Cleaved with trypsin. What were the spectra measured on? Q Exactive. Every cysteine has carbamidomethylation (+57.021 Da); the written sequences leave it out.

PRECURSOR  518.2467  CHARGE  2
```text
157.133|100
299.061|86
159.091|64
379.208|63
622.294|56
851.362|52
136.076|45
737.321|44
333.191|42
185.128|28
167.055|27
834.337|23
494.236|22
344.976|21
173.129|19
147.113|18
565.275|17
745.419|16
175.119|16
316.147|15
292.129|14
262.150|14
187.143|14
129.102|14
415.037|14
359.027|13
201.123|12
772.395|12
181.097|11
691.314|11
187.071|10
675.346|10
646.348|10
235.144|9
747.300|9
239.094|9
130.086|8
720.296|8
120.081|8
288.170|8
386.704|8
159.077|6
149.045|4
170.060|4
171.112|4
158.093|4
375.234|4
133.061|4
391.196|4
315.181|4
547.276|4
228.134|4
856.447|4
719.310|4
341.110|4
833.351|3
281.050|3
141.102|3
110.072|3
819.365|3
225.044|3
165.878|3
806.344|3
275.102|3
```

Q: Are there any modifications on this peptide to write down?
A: The answer is no.

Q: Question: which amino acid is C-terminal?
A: R, arginine.

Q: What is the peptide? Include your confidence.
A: ALNDGADGFR
Confidence in the match: 0.99

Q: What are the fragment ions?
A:
120.081: imm(F)
157.133: a2
158.093: y1-NH3
159.077: internal AD-CO
175.119: y1
185.128: b2
187.071: internal AD
228.134: internal LN
379.208: y3
494.236: y4
565.275: y5
622.294: y6
719.310: y7-H2O
720.296: y7-NH3
737.321: y7
833.351: y8-H2O
834.337: y8-NH3
851.362: y8

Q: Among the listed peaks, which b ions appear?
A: b2.

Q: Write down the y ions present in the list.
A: y1, y3, y4, y5, y6, y7 and y8.